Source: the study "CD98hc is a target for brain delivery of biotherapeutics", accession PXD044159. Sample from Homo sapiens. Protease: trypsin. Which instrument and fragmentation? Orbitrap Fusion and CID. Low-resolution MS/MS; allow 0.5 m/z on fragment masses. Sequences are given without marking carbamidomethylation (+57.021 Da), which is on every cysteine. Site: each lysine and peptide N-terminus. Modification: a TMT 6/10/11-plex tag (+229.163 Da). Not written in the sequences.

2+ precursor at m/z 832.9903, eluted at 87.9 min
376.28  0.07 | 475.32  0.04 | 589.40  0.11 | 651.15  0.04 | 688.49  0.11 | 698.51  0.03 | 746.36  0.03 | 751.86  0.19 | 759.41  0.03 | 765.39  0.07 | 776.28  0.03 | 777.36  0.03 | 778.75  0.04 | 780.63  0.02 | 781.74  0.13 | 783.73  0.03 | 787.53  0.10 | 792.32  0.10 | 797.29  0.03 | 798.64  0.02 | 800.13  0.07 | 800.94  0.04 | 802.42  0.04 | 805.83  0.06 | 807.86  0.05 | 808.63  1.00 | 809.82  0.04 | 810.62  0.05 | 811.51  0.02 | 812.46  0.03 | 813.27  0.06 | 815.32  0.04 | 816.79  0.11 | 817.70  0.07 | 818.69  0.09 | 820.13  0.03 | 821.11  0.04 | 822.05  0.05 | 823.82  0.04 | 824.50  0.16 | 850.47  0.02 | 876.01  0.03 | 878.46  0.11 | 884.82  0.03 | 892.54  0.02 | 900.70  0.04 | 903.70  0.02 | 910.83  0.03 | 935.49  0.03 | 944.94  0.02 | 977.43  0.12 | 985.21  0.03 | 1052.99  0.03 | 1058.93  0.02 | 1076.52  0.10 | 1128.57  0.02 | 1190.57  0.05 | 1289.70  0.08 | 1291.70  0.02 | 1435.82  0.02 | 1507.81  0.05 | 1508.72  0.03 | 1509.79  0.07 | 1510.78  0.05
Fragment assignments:
376.28 y1+ +K
475.32 y2+ +V
589.40 y3+ +N
688.49 y4+ +V
787.53 y5+ +V
900.70 y6+ +I
1291.70 y9+ +YNN
765.39 b5+
878.46 b6+ +I
977.43 b7+ +V
1076.52 b8+ +V
1190.57 b9+ +N
1289.70 b10+ +V
850.47 a6+
Rank 1: GSYNNIVVNVK
Estimated probability: 99%
Modifications: only the fixed ones | Precursor mass error: -0.2 ppm | Cleavages seen: 7 of 10 | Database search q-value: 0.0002 | Protein: Laminin subunit alpha-2 (LAMA2, P24043) | Organism: Homo sapiens | Measured neutral mass: 1663.966 Da | Residues the ladder does not order: G1-S2, Y3-N5